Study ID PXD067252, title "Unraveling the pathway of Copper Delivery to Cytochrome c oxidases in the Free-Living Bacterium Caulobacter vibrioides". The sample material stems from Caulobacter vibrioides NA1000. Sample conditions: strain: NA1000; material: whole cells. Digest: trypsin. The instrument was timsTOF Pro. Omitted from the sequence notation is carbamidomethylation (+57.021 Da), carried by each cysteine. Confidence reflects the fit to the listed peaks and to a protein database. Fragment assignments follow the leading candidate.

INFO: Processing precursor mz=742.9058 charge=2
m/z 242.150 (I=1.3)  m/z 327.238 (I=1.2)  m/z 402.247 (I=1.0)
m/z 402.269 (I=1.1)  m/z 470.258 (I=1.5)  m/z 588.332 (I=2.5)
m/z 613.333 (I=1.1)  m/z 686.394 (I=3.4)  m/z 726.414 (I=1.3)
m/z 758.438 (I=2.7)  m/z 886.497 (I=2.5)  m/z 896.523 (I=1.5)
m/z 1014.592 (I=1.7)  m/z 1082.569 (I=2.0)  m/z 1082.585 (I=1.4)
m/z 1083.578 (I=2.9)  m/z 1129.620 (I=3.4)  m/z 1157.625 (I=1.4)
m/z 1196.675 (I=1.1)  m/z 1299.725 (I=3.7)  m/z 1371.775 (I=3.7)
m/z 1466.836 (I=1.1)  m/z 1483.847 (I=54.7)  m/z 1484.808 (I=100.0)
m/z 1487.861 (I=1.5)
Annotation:
| m/z | ion |
|---|---|
| 402.247 | y4 |
| 613.333 | b5 |
| 726.414 | y7-NH3 |
| 1083.578 | b9 |
| 1157.625 | y10 |
| 1484.808 | prec |
Best match: VVEREELVEGLGR
Estimated confidence: fairly confident, 90%
Mods: none | Formula: C63H109N19O22 | Calculated mass: 1483.7995 Da | Error: -1.6 ppm | Share of listed intensity explained: 54% | Bonds covered: 3 of 12 | Protein: NrtR DNA-binding winged helix domain-containing protein (CCNA_01517, A0A0H3C851) | Residues: 295-307 | Protein's organism: Caulobacter vibrioides | Precursor neutral mass: 1483.797 Da
Apparently also in the isolation window: IAGIDKQAVGEIAAK, 2+, precursor 742.42. Ions: b3 242.150, y4 402.269, b5 470.258, y6 588.332, y8 758.438, y9 886.497, b9 896.523, y10 1014.592, b11 1082.585, y11 1129.620, y13 1299.725